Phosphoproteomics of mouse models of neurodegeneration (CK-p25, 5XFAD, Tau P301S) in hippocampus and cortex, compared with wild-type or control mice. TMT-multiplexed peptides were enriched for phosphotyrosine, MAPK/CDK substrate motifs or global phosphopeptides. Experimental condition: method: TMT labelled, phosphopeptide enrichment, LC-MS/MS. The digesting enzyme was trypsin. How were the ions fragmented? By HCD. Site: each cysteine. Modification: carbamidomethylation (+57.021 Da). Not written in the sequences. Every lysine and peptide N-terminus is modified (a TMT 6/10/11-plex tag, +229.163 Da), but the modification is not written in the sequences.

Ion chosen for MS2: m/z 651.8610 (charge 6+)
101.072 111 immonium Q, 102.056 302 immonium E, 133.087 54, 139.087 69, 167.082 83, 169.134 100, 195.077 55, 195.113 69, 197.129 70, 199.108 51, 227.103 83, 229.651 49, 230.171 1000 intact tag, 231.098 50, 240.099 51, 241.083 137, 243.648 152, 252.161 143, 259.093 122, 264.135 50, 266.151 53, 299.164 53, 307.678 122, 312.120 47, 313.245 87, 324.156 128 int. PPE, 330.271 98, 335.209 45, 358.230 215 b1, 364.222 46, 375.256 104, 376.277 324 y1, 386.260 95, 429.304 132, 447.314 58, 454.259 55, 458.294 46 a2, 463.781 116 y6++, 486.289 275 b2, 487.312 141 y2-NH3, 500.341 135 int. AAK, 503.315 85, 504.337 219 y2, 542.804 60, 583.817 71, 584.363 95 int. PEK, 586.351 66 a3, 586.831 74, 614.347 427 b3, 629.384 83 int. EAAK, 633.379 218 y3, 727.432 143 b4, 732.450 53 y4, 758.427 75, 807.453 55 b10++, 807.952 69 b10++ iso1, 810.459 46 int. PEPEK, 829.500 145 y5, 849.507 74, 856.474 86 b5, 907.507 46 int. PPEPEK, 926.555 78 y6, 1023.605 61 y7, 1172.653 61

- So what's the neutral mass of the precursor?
  The neutral mass is 3905.122 Da, from (m/z − 1.00728) × 6.

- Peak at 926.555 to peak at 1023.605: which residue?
  Measured gap 97.050 versus residue mass 97.053: a match to proline (P).

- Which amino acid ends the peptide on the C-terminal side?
  Lysine, K.

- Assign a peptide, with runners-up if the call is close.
  QQQLEEEAAKPPEPEKPVS[Phospho]PPPVEQK (confidence 99%)

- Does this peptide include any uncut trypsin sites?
  No missed sites.

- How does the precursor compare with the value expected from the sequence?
  Using the theoretical m/z of 651.8573, one obtains an error of +5.7 ppm.

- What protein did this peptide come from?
  Nuclear receptor corepressor 1 (Ncor1, Q60974), residues 206 to 231.

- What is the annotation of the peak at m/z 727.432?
  mz=727.432; ion=b4; description=the first 4 residues (QQQL), charge 1+